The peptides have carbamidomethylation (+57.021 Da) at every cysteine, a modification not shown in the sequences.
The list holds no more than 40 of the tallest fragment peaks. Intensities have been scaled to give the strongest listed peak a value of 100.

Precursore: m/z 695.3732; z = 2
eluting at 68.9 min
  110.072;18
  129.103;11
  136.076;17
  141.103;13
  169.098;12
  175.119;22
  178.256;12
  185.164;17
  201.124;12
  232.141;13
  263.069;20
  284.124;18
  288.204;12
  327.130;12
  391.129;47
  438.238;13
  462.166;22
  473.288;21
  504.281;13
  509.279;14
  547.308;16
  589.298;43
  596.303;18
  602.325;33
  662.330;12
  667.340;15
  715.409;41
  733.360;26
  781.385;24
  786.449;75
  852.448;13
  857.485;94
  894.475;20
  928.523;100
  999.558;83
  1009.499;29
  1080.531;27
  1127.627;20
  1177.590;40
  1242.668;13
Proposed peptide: VLPADLNYSEIR
Reliability: 99%
Mods: none; Molecular formula: C62H100N16O20; Backbone bonds with an ion: 9 of 11; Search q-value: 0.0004; Neutral mass: 1388.732 Da; Stretches of unproven order: V1-L2, S9-E10
Fragment ions: 136.076 Y immonium, 175.119 y1, 185.164 a2, 284.124 int(PAD), 288.204 y2, 504.281 y4, 589.298 y10^2+, 667.340 y5, 781.385 y6, 894.475 y7, 1009.499 y8, 1080.531 y9, 1177.590 y10
Likely interfering peptide: M[Oxidation]DQAAAAIEAAVGR, charge 2, m/z 695.34; its peaks: 232.141 y2, 263.069 b2, 391.129 b3, 462.166 b4, 473.288 y5, 602.325 y6, 715.409 y7, 786.449 y8, 857.485 y9, 928.523 y10, 999.558 y11, 1127.627 y12

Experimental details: Sample organism: Moorella thermoacetica ATCC 39073. Recorded for this sample: strain: ATCC 39073. Peptides were generated by digestion with trypsin. The instrument was Orbitrap Fusion Lumos, and the fragmentation method was HCD.